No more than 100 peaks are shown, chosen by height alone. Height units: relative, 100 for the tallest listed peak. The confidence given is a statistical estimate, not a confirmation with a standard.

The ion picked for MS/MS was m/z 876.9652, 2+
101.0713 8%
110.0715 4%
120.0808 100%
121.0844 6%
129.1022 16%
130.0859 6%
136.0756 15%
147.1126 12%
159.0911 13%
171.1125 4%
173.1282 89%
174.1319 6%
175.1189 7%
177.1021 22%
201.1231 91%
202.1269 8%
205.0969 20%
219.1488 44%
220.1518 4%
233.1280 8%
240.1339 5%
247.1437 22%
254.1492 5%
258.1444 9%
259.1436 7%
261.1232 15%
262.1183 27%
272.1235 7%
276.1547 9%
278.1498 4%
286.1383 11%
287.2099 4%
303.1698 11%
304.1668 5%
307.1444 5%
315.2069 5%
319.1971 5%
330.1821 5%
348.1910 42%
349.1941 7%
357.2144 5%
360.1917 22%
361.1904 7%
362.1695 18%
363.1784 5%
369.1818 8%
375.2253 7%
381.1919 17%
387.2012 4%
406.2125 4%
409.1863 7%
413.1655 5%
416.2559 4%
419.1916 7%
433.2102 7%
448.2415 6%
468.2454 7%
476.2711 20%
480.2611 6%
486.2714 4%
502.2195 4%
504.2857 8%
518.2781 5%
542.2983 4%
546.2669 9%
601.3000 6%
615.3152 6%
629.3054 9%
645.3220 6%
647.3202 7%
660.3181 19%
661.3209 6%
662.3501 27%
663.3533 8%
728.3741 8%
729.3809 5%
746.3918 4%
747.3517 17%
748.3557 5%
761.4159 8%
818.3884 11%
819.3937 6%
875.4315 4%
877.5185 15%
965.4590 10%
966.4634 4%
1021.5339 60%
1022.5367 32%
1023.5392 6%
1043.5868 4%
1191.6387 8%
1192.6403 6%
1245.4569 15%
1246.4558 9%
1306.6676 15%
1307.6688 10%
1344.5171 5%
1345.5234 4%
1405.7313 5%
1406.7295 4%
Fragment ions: 147.1126 is y1, 276.1547 is y2, 375.2253 is y3, 476.2711 is y4, 662.3501 is y5, 761.4159 is y6, 1021.5339 is y8, 1191.6387 is y10, 1306.6676 is y11, 1405.7313 is y12, 201.1231 is b2, 348.1910 is b3, 129.1022 is y1-H2O, 130.0859 is y1-NH3, 258.1444 is y2-H2O, 357.2144 is y3-H2O, 645.3220 is y5-NH3, 330.1821 is b3-H2O, 601.3000 is b6-H2O, 173.1282 is a2, 171.1125 is int GL, 219.1488 is int VF-CO, 233.1280 is int PY-CO, 247.1437 is int VF, 261.1232 is int PY, 272.1235 is int VDG, 286.1383 is int DGL, 360.1917 is int PYV, 362.1695 is int FVD, 387.2012 is int VWT, 419.1916 is int FVDG, 486.2714 is int VWTV, 546.2669 is int PYVW, 647.3202 is int PYVWT, 120.0808 is imm. F, 136.0756 is imm. Y, 159.0911 is imm. W, 121.0844 is imm. F iso1, 174.1319 is a2 iso1, 202.1269 is b2 iso1, 220.1518 is int VF-CO iso1, 349.1941 is b3 iso1, 663.3533 is y5 iso1, 1022.5367 is y8 iso1, 1023.5392 is y8 iso2, 1192.6403 is y10 iso1, 1307.6688 is y11 iso1, 1406.7295 is y12 iso1
Putative peptide: TVFVDGLPYVWTVEK - 99%
Mods: none | Molecular formula: C85H125N17O23 | Bond coverage: 11 of 14 | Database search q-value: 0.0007 | Source protein: RRM domain-containing protein (PCOR1329_LOCUS49685, A0ABN9ULS1) | Position in protein: 5-19

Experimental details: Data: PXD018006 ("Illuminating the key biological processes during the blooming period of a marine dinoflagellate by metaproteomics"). Material from Prorocentrum donghaiense was analysed. The sample: material: cells (field phytoplankton); setting: coastal sea, dinoflagellate bloom area; extract: tryptic peptides, high-pH reversed-phase fraction. Protein digestion was performed with trypsin. Fragmentation: HCD; instrument: Q Exactive HF.